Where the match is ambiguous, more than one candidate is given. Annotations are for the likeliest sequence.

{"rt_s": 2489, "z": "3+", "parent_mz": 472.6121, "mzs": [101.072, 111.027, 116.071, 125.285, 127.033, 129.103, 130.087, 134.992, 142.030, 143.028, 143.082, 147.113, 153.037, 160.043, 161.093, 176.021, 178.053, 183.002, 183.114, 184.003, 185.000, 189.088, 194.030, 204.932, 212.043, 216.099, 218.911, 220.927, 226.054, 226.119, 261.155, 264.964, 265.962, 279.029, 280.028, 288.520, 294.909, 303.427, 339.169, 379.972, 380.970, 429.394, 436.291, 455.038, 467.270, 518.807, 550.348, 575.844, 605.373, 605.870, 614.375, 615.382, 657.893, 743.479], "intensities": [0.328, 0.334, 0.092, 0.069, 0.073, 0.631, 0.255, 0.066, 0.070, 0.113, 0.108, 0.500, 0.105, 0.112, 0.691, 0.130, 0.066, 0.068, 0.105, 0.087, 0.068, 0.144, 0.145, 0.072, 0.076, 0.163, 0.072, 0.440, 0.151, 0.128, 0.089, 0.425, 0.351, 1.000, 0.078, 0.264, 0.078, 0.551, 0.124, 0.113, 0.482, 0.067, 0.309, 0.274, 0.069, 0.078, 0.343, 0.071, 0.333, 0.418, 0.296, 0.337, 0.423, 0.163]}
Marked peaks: y1 147.113; y6 615.382; y7 743.479; y8++ 436.291; y10++ 550.348; y11++ 614.375; y12++ 657.893; b2 189.088; y1-H2O 129.103; y1-NH3 130.087; y11-H2O++ 605.373; a2 161.093; immonium Q 101.072; y11-H2O++ 13C 605.870
Peptide: TSQLDKKGAQLVK 0.99
Theoretical neutral mass: 1414.8144 Da
Intensity explained: 42%
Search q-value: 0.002
From protein: MYND-type domain-containing protein (Dvir\GJ24407, B4LXS9)
Order taken from the database: L4-D5, G8-V12

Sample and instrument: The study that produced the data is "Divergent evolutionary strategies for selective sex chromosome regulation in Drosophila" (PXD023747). The sample was prepared from Drosophila virilis. FLAG pull-down; on-bead trypsin digestion, reduction, alkylation, desalting; Ultimate 3000 nanoLC, 15 cm ReproSil C18-AQ column, 50-min acetonitrile gradient; Q Exactive HF, data-dependent top-10 acquisition, label-free. Experimental condition: treatment: FLAG-only control pull-down; extract: anti-FLAG affinity purification, on-bead tryptic digest. Protein cleavage by trypsin. The instrument in this experiment was Q Exactive HF; ions were fragmented by HCD.